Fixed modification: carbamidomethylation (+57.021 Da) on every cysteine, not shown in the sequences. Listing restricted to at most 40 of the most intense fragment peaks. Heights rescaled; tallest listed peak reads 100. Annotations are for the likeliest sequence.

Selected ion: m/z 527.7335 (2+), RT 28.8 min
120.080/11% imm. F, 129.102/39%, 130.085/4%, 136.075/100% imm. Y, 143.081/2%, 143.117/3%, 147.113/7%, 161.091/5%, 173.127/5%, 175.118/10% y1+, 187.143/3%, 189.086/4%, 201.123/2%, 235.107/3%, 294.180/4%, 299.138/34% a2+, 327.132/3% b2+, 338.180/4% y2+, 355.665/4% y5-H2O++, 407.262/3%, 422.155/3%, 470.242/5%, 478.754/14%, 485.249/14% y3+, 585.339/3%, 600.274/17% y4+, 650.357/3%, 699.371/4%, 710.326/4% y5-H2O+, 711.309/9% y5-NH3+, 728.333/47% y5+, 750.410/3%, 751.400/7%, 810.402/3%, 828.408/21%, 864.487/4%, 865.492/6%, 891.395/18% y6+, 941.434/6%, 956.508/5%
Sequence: YYQDFYR
How sure: secure
Elemental formula: C51H63N11O14; Precursor error: -3.0 ppm; Backbone bonds with an ion: 6 of 6; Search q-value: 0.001; Protein: DEP domain-containing protein (depd-5, A0ACB1G5X2); Position in protein: 360-366; Protein's organism: Caenorhabditis elegans; Stretches of unproven order: none

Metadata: Derived from Caenorhabditis elegans. Conditions of this sample: material: embryos; treatment: heat stress (26 °C); extract: GFP-Trap immunoprecipitation. The proteins underwent trypsin digestion. Mass spectrometer Orbitrap Exploris 480, fragmentation HCD.